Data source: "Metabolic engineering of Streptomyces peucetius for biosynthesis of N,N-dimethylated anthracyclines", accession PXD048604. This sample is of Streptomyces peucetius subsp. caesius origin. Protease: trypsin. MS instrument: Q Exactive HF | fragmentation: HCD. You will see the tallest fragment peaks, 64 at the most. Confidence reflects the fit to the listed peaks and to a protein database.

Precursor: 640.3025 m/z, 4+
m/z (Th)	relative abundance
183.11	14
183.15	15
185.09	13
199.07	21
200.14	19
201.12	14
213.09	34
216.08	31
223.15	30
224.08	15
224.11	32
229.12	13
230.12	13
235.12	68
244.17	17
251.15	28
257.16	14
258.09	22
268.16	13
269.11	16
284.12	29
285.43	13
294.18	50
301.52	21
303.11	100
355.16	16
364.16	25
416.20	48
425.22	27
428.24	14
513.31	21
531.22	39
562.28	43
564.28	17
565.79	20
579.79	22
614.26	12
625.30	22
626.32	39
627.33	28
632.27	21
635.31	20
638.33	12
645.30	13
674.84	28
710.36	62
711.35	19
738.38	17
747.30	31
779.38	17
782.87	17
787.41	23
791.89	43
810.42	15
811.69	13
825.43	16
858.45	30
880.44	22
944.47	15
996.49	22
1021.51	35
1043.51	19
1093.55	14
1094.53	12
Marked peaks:
  268.16 internal PVA
  294.18 y2
  303.11 b2
  416.20 b3
  425.22 y3
  531.22 b4
  562.28 y4
  614.26 b5-H2O
  632.27 b5
  674.84 y11++
  710.36 y12++
  747.30 b6
  791.89 y13++
  944.47 y8
Ranking:
- [Carbamidomethyl]-MNLDTDTQYAFTRPVADHMFK - 70%
- anything else - 30%
Measured neutral mass: 2557.181 Da